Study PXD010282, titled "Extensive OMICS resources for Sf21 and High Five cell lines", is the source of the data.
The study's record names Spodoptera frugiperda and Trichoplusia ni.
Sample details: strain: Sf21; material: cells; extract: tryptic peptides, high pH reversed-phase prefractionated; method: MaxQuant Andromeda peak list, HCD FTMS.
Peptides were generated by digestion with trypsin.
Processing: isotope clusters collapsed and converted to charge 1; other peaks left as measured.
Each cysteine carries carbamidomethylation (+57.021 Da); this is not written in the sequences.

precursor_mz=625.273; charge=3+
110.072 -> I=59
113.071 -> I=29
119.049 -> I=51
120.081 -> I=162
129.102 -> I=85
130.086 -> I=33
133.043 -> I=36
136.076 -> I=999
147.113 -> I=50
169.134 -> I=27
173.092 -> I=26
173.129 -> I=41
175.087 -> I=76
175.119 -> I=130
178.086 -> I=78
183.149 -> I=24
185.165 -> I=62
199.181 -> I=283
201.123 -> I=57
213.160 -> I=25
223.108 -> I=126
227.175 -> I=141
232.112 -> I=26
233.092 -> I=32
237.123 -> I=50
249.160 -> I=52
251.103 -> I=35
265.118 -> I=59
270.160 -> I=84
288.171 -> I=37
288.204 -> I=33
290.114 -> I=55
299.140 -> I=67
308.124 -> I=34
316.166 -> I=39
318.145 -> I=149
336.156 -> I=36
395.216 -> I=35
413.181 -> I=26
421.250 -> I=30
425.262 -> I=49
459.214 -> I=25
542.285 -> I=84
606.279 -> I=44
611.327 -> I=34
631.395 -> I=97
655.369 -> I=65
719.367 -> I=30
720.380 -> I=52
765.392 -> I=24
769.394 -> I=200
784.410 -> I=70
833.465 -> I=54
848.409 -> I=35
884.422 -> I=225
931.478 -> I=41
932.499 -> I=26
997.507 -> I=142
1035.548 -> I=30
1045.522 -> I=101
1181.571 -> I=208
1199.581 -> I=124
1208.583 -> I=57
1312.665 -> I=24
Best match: YSGMYYNFEIFHM(+15.99)R, 0.99
Molecular formula: C87H116N20O23S2 | Theoretical neutral mass: 1872.7964 Da | Intensity explained: 42% | Observed mass: 1872.797 Da
Peak identities:
110.072 -> I=59 immonium H
113.071 -> I=29 none
119.049 -> I=51 none
120.081 -> I=162 immonium F
129.102 -> I=85 none
130.086 -> I=33 none
133.043 -> I=36 none
136.076 -> I=999 immonium Y
147.113 -> I=50 none
169.134 -> I=27 none
173.092 -> I=26 none
173.129 -> I=41 none
175.087 -> I=76 none
175.119 -> I=130 y1
178.086 -> I=78 none
183.149 -> I=24 none
185.165 -> I=62 none
199.181 -> I=283 none
201.123 -> I=57 none
213.160 -> I=25 none
223.108 -> I=126 a2
227.175 -> I=141 none
232.112 -> I=26 none
233.092 -> I=32 b2-H2O
237.123 -> I=50 none
249.160 -> I=52 none
251.103 -> I=35 b2
265.118 -> I=59 none
270.160 -> I=84 none
288.171 -> I=37 none
288.204 -> I=33 none
290.114 -> I=55 b3-H2O
299.140 -> I=67 none
308.124 -> I=34 b3
316.166 -> I=39 none
318.145 -> I=149 none
336.156 -> I=36 none
395.216 -> I=35 y3-CH4SO
413.181 -> I=26 none
421.250 -> I=30 none
425.262 -> I=49 none
459.214 -> I=25 y3
542.285 -> I=84 y4-CH4SO
606.279 -> I=44 y4
611.327 -> I=34 none
631.395 -> I=97 none
655.369 -> I=65 y5-CH4SO
719.367 -> I=30 y5
720.380 -> I=52 none
765.392 -> I=24 none
769.394 -> I=200 none
784.410 -> I=70 y6-CH4SO
833.465 -> I=54 none
848.409 -> I=35 y6
884.422 -> I=225 none
931.478 -> I=41 y7-CH4SO
932.499 -> I=26 none
997.507 -> I=142 none
1035.548 -> I=30 none
1045.522 -> I=101 y8-CH4SO
1181.571 -> I=208 none
1199.581 -> I=124 none
1208.583 -> I=57 y9-CH4SO
1312.665 -> I=24 none